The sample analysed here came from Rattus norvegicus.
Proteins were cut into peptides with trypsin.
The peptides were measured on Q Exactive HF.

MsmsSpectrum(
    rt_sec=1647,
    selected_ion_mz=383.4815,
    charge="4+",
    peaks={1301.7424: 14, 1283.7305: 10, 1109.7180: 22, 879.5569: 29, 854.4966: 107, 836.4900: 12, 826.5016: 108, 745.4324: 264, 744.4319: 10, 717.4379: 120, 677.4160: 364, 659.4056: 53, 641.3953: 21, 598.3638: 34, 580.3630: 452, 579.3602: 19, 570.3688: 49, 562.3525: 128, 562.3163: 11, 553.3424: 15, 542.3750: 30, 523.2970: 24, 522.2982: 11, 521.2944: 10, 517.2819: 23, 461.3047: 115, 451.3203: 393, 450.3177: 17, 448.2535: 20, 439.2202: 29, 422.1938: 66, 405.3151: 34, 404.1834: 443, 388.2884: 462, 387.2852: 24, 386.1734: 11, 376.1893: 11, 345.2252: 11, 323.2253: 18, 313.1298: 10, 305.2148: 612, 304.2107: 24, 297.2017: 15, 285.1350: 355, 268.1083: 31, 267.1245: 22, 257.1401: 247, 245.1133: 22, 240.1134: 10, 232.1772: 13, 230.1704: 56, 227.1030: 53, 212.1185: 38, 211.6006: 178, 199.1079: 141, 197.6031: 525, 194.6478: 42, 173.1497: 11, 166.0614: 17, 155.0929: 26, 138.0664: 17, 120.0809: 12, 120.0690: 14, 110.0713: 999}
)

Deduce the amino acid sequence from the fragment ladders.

Taking the precursor at m/z 383.4815 with its charge of 4+, we get a neutral mass of 1529.897 Da.

y ions, from the C-terminus, starting at water plus a proton (19.018):
y1 451.3203: +432.3025 = K(+304.21)
y2 580.3630: +129.0427 = E
y3 677.4160: +97.0530 = P
y4 1109.7180: +432.3020 = K(+304.21)
From the final y ion to the full peptide (MH+): 421.19 = an unresolved gap

b ladder from the N-terminus, baseline proton = 1.007:
b2 285.1350: +284.1277 = perhaps F + H (order unknown)
b3 422.1938: +137.0588 = H
b4 854.4966: +432.3028 = K(+304.21)
Last b ion to whole peptide (MH+, less water): 658.40 = an unresolved gap

Partial sequence: [284.1277 Da]HK(+304.21)PEK(+304.21).

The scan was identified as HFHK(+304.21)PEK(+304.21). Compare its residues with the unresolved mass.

HF weighs 284.127, for the gap of 284.1277.
The peptide's calculated mass is 1529.896 Da.

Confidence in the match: firm, 99%
Identified fragments: 110.07 -> imm. H | 120.08 -> imm. F | 199.11 -> int PE-CO | 211.60 -> b3(2+) | 227.10 -> int PE | 257.14 -> a2 | 267.12 -> b2-H2O | 285.14 -> b2 | 305.21 -> intact tag | 404.18 -> b3-H2O | 422.19 -> b3 | 451.32 -> y1 | 542.38 -> int HK(+304.21)-CO | 562.35 -> y2-H2O | 570.37 -> int HK(+304.21) | 580.36 -> y2 | 659.41 -> y3-H2O | 677.42 -> y3 | 717.44 -> int FHK(+304.21) | 826.50 -> a4 | 836.49 -> b4-H2O | 854.50 -> b4 | 1109.72 -> y4